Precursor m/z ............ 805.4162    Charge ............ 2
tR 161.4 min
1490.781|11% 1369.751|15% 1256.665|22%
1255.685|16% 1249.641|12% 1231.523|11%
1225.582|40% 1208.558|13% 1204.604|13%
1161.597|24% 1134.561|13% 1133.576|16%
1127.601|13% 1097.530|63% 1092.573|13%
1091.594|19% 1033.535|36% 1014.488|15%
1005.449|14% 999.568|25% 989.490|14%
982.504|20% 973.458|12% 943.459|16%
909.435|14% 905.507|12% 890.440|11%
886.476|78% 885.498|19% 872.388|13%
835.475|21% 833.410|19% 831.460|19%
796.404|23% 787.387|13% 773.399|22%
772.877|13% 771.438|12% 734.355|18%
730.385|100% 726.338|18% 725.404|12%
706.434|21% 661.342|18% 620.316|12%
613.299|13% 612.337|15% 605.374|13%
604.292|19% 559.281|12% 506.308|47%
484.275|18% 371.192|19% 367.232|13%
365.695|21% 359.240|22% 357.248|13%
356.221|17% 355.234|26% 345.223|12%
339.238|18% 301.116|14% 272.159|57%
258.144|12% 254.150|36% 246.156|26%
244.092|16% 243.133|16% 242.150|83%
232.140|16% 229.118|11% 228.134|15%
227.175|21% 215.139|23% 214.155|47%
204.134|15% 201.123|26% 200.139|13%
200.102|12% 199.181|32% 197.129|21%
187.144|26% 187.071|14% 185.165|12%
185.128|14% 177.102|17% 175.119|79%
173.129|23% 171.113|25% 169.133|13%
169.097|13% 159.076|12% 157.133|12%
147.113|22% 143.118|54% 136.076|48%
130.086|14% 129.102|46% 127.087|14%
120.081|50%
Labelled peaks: 175.119 [y1], 246.156 [y2], 359.240 [y3], 506.308 [y4], 605.374 [y5], 706.434 [y6], 835.475 [y7], 982.504 [y8], 1097.530 [y9], 1225.582 [y10], 613.299 [y10++], 171.113 [b2], 272.159 [b3], 1005.449 [b9], 1033.535 [y9-CH4SO], 1161.597 [y10-CH4SO], 1208.558 [y10-NH3], 604.292 [y10-H2O++], 254.150 [b3-H2O], 367.232 [b4-H2O], 143.118 [a2], 796.404 [precursor-H2O++], 120.081 [imm(F)]
Best hit: LGTLQDM[Oxidation]ETVFLAR
Conf.: almost certain
Competing matches: nothing close
Mass error: -0.2 ppm; Share of listed intensity explained: 32%; Cleavages seen: 12 of 13; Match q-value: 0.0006; Measured neutral mass: 1608.818 Da

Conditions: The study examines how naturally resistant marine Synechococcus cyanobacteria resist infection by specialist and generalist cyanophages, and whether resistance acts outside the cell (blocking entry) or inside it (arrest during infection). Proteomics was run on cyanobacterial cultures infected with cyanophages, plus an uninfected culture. The sample: organism: Synechococcus; treatment: cyanophage infection. Enzyme used for proteolysis: trypsin. Precursors were fragmented using HCD; instrument: Q Exactive.